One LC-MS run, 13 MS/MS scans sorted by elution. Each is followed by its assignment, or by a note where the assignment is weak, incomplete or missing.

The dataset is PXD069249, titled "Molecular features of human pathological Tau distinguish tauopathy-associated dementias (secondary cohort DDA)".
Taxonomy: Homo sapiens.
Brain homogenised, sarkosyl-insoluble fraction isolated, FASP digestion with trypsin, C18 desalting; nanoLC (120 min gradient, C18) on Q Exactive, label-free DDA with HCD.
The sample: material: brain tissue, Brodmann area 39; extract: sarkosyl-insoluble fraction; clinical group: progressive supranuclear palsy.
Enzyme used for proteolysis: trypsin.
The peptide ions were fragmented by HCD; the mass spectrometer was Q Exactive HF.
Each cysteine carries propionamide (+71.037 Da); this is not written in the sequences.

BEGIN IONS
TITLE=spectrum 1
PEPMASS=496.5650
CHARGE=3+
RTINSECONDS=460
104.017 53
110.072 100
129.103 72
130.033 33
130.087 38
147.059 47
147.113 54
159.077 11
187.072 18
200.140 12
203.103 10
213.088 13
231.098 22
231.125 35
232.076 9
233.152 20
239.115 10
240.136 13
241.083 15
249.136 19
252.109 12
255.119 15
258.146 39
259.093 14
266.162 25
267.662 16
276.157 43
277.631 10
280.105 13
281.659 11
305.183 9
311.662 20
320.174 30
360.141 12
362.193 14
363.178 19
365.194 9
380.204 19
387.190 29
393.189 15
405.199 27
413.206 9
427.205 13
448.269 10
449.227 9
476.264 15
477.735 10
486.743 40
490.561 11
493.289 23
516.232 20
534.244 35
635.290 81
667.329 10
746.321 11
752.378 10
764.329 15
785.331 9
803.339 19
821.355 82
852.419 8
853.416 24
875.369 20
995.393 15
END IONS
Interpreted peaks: {"y1 +K": 147.113, "y2 +E": 276.157, "y3 +E": 405.199, "y3++": 203.103, "y4 +E": 534.244, "y5 +T": 635.290, "y6 +E": 764.329, "y7 +G": 821.355, "y8 +C": 995.393, "b2 +KH": 266.162, "b3 +N": 380.204, "b4 +L": 493.289, "b7++ +CGE": 427.205, "y1-H2O": 129.103, "y1-NH3": 130.087, "y2-H2O": 258.146, "y3-H2O": 387.190, "y4-H2O": 516.232, "y6-H2O": 746.321, "y7-H2O": 803.339, "b2-NH3": 249.136, "b3-H2O": 362.193, "b3-NH3": 363.178, "b4-NH3": 476.264, "p-H2O+++": 490.561, "internal GE-CO": 159.077, "internal GE": 187.072, "internal ET-H2O": 213.088, "internal ET": 231.098, "internal CG": 232.076, "internal EE-H2O": 241.083, "internal HN": 252.109, "internal EE": 259.093, "internal ETE": 360.141, "internal HNL": 365.194, "imm H": 110.072}
Best candidate: KHNLCGETEEEK, very strong, 99%
Elemental formula: C60H98N18O24S | Matched intensity: 65% | Backbone bonds with an ion: 10 of 11

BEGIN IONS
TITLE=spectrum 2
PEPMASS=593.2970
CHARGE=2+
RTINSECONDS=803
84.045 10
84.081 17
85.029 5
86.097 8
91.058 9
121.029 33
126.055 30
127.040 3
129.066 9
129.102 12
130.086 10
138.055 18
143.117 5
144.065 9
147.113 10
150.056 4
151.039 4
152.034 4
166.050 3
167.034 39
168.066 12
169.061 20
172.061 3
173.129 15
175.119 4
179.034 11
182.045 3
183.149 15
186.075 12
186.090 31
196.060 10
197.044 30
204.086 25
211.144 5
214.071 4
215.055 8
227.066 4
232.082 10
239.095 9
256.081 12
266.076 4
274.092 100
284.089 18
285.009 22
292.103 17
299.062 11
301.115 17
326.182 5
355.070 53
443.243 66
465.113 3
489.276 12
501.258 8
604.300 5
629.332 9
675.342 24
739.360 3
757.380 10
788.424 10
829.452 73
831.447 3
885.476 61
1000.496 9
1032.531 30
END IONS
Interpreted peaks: {"y1 +K": 147.113, "y4 +RGE": 489.276, "y5 +D": 604.300, "y6 +A": 675.342, "y7 +L": 788.424, "y8 +P": 885.476, "y8++": 443.243, "y9 +D": 1000.496, "b2 +GQ": 186.090, "b3 +D": 301.115, "y1-H2O": 129.102, "y1-NH3": 130.086, "b2-NH3": 169.061, "b3-NH3": 284.089, "imm E-H2O": 84.045, "imm K-NH3": 84.081, "imm L/I": 86.097}
Best candidate: GQDPLADRGEK, very strong, 99%
Elemental formula: C48H80N16O19 | Matched intensity: 32% | Backbone bonds with an ion: 7 of 10

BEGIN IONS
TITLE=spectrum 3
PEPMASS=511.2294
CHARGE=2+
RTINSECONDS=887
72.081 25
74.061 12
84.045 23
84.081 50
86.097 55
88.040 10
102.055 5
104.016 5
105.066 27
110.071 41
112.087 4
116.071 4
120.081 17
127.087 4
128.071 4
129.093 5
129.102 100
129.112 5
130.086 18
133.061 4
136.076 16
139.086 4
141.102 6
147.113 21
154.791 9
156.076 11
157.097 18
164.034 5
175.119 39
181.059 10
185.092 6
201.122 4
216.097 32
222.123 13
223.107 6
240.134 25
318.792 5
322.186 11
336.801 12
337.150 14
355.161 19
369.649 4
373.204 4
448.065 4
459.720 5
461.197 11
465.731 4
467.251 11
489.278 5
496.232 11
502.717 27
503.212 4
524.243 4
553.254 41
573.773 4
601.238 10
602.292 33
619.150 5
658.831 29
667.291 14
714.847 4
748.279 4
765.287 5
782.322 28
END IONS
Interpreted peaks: {"y1 +R": 175.119, "y2 +F": 322.186, "y3 +C": 496.232, "y4 +G": 553.254, "y5 +N": 667.291, "y6 +D": 782.322, "b2 +[Gln->pyro-Glu]-QK": 240.134, "b3 +D": 355.161, "b2-H2O": 222.123, "b2-NH3": 223.107, "b3-H2O": 337.150, "a1": 84.045, "p-NH3++": 502.717, "imm K-NH3": 84.081, "imm D": 88.040, "imm R-NH3": 112.087, "imm F": 120.081, "imm R": 129.112}
Best candidate: [Gln->pyro-Glu]-QKDNGCFR, very strong, 99%
Elemental formula: C42H64N14O14S | Matched intensity: 37% | Backbone bonds with an ion: 6 of 7

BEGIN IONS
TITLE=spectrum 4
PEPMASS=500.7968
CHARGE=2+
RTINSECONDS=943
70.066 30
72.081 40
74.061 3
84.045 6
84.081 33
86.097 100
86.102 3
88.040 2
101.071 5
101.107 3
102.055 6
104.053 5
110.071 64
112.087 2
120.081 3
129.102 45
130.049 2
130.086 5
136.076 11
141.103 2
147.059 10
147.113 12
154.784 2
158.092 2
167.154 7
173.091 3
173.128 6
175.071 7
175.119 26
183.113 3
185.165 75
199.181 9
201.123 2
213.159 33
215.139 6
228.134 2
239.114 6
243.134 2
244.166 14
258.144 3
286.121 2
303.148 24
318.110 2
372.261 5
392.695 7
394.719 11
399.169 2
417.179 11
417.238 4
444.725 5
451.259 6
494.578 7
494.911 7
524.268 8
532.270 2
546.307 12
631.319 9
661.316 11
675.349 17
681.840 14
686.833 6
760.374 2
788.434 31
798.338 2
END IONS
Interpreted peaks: {"y1 +K": 147.113, "y2 +P": 244.166, "y3 +K": 372.261, "y4 +C": 546.307, "y5 +E": 675.349, "y6 +I": 788.434, "y6++": 394.719, "y7++ +I": 451.259, "b2 +VI": 213.159, "y1-H2O": 129.102, "y1-NH3": 130.086, "a2": 185.165, "internal IE-CO": 215.139, "internal IE": 243.134, "internal CK": 303.148, "internal IEC-H2O": 399.169, "internal IEC": 417.179, "imm P": 70.066, "imm V": 72.081, "imm E-H2O": 84.045, "imm K-NH3": 84.081, "imm L/I": 86.097, "imm K": 101.107, "imm E": 102.055}
Best candidate: VIIECKPK, very strong, 99%
Elemental formula: C45H81N11O12S | Matched intensity: 65% | Backbone bonds with an ion: 7 of 7

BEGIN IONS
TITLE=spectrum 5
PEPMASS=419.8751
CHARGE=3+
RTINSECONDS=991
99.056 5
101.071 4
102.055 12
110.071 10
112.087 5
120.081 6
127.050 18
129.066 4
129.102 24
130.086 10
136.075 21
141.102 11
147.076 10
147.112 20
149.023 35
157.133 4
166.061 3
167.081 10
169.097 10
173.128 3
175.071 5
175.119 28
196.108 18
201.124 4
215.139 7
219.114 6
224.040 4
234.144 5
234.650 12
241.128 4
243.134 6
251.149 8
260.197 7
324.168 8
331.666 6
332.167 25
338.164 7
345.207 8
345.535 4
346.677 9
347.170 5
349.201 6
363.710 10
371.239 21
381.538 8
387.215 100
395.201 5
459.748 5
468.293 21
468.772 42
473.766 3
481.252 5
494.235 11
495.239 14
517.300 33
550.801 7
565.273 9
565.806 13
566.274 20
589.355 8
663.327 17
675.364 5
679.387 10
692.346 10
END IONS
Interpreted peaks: none
Best candidate: none found

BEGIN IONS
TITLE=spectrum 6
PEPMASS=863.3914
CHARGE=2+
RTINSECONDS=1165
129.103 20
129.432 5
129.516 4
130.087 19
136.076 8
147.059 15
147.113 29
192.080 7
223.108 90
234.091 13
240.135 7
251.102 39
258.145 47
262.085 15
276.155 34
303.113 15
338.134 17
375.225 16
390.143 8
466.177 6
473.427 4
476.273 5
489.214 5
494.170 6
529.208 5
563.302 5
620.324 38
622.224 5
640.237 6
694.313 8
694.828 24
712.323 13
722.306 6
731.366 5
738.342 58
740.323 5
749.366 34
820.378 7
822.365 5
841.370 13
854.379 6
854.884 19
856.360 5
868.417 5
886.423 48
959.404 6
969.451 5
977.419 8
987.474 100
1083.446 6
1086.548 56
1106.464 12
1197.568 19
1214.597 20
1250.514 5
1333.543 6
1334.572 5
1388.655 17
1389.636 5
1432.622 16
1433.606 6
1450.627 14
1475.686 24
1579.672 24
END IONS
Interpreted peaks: {"y1 +K": 147.113, "y2 +E": 276.155, "y3 +V": 375.225, "y4 +T": 476.273, "y5 +S": 563.302, "y6 +G": 620.324, "y7 +E": 749.366, "y8 +H": 886.423, "y9 +T": 987.474, "y10 +V": 1086.548, "y11 +Q": 1214.597, "y12 +C": 1388.655, "y12++": 694.828, "y13 +S": 1475.686, "y13++": 738.342, "b2 +SY": 251.102, "b3 +S": 338.134, "b5 +CQ": 640.237, "b8 +VTH": 977.419, "b8++": 489.214, "b9 +E": 1106.464, "b11 +GS": 1250.514, "b13 +TV": 1450.627, "b14 +E": 1579.672, "y1-H2O": 129.103, "y1-NH3": 130.087, "y2-H2O": 258.145, "y7-H2O": 731.366, "y8-H2O": 868.417, "y9-H2O": 969.451, "y11-NH3": 1197.568, "b4-H2O": 494.170, "b5-H2O": 622.224, "b8-H2O": 959.404, "b12-H2O": 1333.543, "b13-H2O": 1432.622, "b13-NH3": 1433.606, "a2": 223.108, "p-H2O++": 854.379, "p-NH3++": 854.884, "internal SC-CO": 234.091, "internal SC": 262.085, "internal CQ": 303.113, "internal SCQ": 390.143, "imm Y": 136.076}
Best candidate: SYSCQVTHEGSTVEK, very strong, 99%
Elemental formula: C71H112N20O28S | Matched intensity: 88% | Backbone bonds with an ion: 13 of 14

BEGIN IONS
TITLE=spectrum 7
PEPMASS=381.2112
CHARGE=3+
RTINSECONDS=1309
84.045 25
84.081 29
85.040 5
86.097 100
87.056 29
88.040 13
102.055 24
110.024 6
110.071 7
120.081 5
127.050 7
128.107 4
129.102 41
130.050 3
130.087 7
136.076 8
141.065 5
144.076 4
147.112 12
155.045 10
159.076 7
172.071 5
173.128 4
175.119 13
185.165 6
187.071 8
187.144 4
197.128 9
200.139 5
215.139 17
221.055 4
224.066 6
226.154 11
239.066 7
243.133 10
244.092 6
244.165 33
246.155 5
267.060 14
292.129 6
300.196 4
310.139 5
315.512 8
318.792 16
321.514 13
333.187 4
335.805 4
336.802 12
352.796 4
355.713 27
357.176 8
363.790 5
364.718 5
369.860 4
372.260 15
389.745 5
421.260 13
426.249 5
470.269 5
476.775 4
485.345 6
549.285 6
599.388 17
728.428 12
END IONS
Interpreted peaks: {"y1 +K": 147.112, "y2 +P": 244.165, "y3 +K": 372.260, "y4 +I": 485.345, "y5 +N": 599.388, "y5++": 300.196, "y6 +E": 728.428, "y6++": 364.718, "y7++ +L": 421.260, "b2 +NG": 172.071, "y1-H2O": 129.102, "y1-NH3": 130.087, "y2-H2O": 226.154, "y6-H2O++": 355.713, "y8-H2O++": 476.775, "b2-NH3": 155.045, "a1": 87.056, "a2": 144.076, "internal GE-CO": 159.076, "internal GE": 187.071, "internal EL-CO": 215.139, "internal EL": 243.133, "internal EN": 244.092, "internal LEN": 357.176, "imm E-H2O": 84.045, "imm K-NH3": 84.081, "imm L/I": 86.097, "imm E": 102.055}
Best candidate: NGELENIKPK, very strong, 99%
Elemental formula: C49H84N14O17 | Matched intensity: 67% | Backbone bonds with an ion: 8 of 9

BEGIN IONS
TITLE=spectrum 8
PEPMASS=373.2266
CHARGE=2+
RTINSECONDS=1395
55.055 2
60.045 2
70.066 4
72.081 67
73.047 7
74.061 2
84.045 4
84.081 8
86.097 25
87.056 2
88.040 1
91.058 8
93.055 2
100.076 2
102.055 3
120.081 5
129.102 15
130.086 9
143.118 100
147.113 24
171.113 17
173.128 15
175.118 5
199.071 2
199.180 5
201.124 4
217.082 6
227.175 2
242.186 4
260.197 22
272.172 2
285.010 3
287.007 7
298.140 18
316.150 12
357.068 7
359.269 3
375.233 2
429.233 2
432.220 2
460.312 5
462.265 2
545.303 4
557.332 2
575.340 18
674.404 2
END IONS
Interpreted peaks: {"y1 +K": 147.113, "y2 +L": 260.197, "y4 +TV": 460.312, "y5 +D": 575.340, "y6 +V": 674.404, "b2 +AV": 171.113, "y1-H2O": 129.102, "y1-NH3": 130.086, "y2-H2O": 242.186, "y5-H2O": 557.332, "a2": 143.118, "internal TV-CO": 173.128, "internal DT-H2O": 199.071, "internal TV": 201.124, "internal DT": 217.082, "internal VDT-H2O": 298.140, "internal VDT": 316.150, "internal DTVL": 429.233, "imm V": 72.081, "imm T": 74.061, "imm K-NH3": 84.081, "imm L/I": 86.097, "imm D": 88.040}
Best candidate: AVDTVLK, very strong, 99%
Elemental formula: C33H60N8O11 | Matched intensity: 82% | Backbone bonds with an ion: 5 of 6

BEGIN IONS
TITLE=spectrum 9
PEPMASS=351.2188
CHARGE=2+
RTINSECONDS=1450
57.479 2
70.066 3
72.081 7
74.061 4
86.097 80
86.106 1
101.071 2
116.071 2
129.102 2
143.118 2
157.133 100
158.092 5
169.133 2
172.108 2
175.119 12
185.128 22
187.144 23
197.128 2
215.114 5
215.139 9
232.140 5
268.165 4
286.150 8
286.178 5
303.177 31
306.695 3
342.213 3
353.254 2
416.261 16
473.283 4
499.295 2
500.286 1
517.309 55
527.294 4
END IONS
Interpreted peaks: {"y1 +R": 175.119, "y2 +G": 232.140, "y3 +A": 303.177, "y4 +I": 416.261, "y5 +T": 517.309, "b2 +AI": 185.128, "b3 +T": 286.178, "y1-NH3": 158.092, "y2-NH3": 215.114, "y3-NH3": 286.150, "y5-H2O": 499.295, "y5-NH3": 500.286, "y6-H2O++": 306.695, "b3-H2O": 268.165, "a2": 157.133, "p-H2O++": 342.213, "internal IT-CO": 187.144, "internal IT-H2O": 197.128, "internal IT": 215.139, "imm T": 74.061, "imm L/I": 86.097}
Best candidate: AITIAGR, very strong, 99%
Elemental formula: C30H56N10O9 | Matched intensity: 92% | Backbone bonds with an ion: 5 of 6

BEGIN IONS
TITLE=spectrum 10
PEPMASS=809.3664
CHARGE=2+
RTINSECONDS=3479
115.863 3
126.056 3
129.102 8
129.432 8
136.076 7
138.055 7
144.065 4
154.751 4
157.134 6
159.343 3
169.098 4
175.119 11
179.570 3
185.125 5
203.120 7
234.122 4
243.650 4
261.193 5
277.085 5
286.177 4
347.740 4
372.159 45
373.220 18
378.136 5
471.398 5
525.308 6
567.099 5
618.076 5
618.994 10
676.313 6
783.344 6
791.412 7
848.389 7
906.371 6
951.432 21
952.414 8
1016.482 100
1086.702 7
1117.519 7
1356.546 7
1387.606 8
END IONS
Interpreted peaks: {"y1 +R": 175.119, "y3 +PT": 373.220, "y7": 848.389, "y9 +PA": 1016.482, "y10 +T": 1117.519, "b3 +[Gln->pyro-Glu]-QLM[Oxidation]": 372.159, "internal PA": 169.098, "internal M[Oxidation]E": 277.085, "internal M[Oxidation]ET": 378.136}
Best candidate: [Gln->pyro-Glu]-QLM[Oxidation]ETPANEMTPTR, strong, 90%
Elemental formula: C66H108N18O25S2 | Matched intensity: 51% | Backbone bonds with an ion: 6 of 13

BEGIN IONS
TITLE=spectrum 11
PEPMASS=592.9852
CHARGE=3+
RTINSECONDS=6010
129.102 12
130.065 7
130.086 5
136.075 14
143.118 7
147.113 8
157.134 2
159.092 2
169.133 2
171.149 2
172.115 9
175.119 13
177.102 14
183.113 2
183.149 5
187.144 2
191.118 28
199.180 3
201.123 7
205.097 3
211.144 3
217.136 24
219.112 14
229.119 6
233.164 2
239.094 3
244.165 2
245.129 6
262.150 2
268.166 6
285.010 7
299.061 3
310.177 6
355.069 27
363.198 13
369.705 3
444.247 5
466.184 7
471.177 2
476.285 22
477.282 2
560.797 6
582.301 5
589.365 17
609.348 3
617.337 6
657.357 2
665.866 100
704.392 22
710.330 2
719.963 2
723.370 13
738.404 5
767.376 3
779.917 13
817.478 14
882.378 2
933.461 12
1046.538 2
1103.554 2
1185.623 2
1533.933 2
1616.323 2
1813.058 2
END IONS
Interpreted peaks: {"y1 +R": 175.119, "y4 +PFY": 582.301, "y5 +R": 738.404, "y5++": 369.705, "y9++": 560.797, "y10++ +L": 617.337, "y11++ +P": 665.866, "y12++ +D": 723.370, "y13++ +I": 779.917, "b2 +AF": 219.112, "b6": 657.357, "y7-NH3": 933.461, "y8-NH3": 1046.538, "y9-NH3": 1103.554, "a2": 191.118, "internal PL-CO": 183.149, "internal ID-CO": 201.123, "internal PL": 211.144, "internal ID": 229.119, "internal PF": 245.129, "internal PLG": 268.166, "imm Y": 136.075}
Best candidate: AFIDPLGLPDRPFYR, very strong, 99%
Elemental formula: C85H125N21O21 | Matched intensity: 49% | Backbone bonds with an ion: 8 of 14

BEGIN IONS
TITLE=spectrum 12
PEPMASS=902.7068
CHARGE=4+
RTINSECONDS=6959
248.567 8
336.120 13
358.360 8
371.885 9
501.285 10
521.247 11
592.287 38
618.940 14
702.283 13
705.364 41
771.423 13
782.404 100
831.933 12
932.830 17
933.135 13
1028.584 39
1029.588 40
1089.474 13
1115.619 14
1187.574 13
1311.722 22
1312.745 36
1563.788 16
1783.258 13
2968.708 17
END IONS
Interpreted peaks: none
Best candidate: none found

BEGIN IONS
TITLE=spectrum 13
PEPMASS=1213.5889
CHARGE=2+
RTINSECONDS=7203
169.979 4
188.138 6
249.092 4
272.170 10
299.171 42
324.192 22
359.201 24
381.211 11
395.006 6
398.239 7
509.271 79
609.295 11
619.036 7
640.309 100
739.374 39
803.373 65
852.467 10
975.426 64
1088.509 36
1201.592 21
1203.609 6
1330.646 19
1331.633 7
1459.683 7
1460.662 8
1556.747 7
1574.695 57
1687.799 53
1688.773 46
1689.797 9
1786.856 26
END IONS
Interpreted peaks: {"y2 +PR": 272.170, "y3 +S": 359.201, "y5 +SY": 609.295, "y7 +GH": 803.373, "y9 +GD": 975.426, "y10 +L": 1088.509, "y11 +L": 1201.592, "y12 +E": 1330.646, "y13 +E": 1459.683, "y14 +D": 1574.695, "y15 +I": 1687.799, "y16 +V": 1786.856, "b3 +[Gln->pyro-Glu]-QVL": 324.192, "b4 +G": 381.211, "b5 +Q": 509.271, "b6 +M": 640.309, "b7 +V": 739.374, "b8 +I": 852.467, "internal LGQ": 299.171, "internal VLGQ": 398.239}
Best candidate: [Gln->pyro-Glu]-QVLGQMVIDEELLGDGHSYSPR, very strong, 99%
Elemental formula: C105H164N28O36S | Matched intensity: 86% | Backbone bonds with an ion: 15 of 21